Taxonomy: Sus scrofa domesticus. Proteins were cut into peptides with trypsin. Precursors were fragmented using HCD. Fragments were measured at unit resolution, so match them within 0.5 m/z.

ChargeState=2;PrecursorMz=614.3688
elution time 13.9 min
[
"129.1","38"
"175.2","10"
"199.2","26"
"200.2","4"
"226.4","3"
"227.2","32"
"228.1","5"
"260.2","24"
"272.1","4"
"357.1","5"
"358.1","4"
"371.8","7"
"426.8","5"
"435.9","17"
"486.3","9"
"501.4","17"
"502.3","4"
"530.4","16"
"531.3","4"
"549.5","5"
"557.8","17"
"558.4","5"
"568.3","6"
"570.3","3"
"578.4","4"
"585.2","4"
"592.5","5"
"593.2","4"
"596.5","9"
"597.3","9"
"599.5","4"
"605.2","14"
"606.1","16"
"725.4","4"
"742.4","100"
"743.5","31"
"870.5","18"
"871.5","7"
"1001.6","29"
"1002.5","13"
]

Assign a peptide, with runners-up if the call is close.
1) ILMKPDQKVR 0.99

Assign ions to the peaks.
| m/z | ion |
|---|---|
| 175.2 | y1+ |
| 530.4 | y4+ |
| 742.4 | y6+ |
| 371.8 | y6++ |
| 870.5 | y7+ |
| 435.9 | y7++ |
| 1001.6 | y8+ |
| 501.4 | y8++ |
| 557.8 | y9++ |
| 227.2 | b2+ |
| 486.3 | b4+ |
| 725.4 | y6-NH3+ |
| 426.8 | y7-H2O++ |
| 199.2 | a2+ |
| 605.2 | precursor-H2O++ |
| 531.3 | y4+ isotope |
| 743.5 | y6+ isotope |
| 871.5 | y7+ isotope |
| 1002.5 | y8+ isotope |